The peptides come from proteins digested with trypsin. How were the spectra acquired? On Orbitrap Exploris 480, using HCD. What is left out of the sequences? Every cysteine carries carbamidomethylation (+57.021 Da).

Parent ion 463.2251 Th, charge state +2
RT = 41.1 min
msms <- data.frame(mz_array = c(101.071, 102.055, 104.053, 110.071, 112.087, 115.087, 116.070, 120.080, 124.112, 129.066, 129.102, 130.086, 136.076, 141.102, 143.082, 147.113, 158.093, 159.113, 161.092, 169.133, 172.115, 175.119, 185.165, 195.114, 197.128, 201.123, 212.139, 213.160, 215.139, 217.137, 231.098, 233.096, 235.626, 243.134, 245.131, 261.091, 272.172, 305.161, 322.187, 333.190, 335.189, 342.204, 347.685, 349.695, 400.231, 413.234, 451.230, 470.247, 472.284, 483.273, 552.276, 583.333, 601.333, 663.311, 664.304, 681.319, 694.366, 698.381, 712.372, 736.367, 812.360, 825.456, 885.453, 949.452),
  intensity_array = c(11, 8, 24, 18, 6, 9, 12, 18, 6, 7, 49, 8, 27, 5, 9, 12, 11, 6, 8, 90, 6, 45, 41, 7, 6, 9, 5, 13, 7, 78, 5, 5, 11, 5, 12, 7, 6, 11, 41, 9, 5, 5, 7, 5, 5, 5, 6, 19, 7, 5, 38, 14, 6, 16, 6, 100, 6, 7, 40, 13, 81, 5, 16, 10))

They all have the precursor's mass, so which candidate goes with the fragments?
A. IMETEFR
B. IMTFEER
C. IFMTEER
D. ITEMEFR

It's A: IMETEFR. How many b and y ions match? 7 for A, 4 for B, 2 for C and 5 for D.

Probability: 99%
Matched peaks:
102.055: E immonium
104.053: M immonium
112.087: R-NH3 immonium
120.080: F immonium
158.093: y1-NH3+
175.119: y1+
217.137: a2+
231.098: ET internal
233.096: ME-CO internal
245.131: b2+
261.091: ME internal
305.161: y2-NH3+
322.187: y2+
451.230: y3+
552.276: y4+
663.311: y5-H2O+
681.319: y5+
812.360: y6+